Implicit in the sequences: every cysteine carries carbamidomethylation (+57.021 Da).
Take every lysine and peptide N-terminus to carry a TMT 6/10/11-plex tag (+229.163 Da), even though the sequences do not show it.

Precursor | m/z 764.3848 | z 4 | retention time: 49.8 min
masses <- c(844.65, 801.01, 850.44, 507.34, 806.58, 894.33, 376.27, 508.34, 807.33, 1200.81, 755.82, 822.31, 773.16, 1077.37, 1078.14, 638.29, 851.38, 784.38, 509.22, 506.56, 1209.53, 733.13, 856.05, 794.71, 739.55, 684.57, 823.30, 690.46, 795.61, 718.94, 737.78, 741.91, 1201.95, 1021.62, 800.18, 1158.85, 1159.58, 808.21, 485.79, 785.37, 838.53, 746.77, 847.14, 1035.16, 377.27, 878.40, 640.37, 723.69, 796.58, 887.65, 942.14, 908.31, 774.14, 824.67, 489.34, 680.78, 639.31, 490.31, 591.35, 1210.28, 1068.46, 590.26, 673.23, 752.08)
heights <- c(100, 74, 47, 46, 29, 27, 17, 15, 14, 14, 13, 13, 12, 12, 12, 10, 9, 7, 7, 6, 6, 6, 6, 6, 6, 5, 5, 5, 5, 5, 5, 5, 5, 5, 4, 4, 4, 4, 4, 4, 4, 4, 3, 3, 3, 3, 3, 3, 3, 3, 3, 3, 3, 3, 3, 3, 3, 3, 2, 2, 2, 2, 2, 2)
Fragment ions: 376.27 [y1]; 507.34 [y2]; 638.29 [y3]; 739.55 [y4]; 733.13 [y11 2+]; 1077.37 [b18 2+]; 377.27 [y1 M+1]; 508.34 [y2 M+1]; 639.31 [y3 M+1]
Call: AVLIDEVCTMNDGPHSALYTMMK (confidence 90%)
Elemental formula: C126[13C]8H218N30[15N]2O40S4
Monoisotopic mass: 3053.5100 Da
Precursor mass error: +0.0 ppm
Share of listed intensity explained: 18%
Bond coverage: 6 of 22
Source protein: Pumilio homolog 1 (PUM1, Q14671)
Organism: Homo sapiens
Precursor neutral mass: 3053.510 Da
Order not fixed by the main ion series: A1-D12, G13-L18

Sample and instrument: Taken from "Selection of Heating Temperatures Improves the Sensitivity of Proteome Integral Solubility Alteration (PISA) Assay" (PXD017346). Organism: Homo sapiens. Sample details: material: cell line lysate. Protease used: trypsin. The fragmentation method was CID, and the measurements were made on Orbitrap Fusion. Low-resolution MS/MS; allow 0.5 m/z on fragment masses.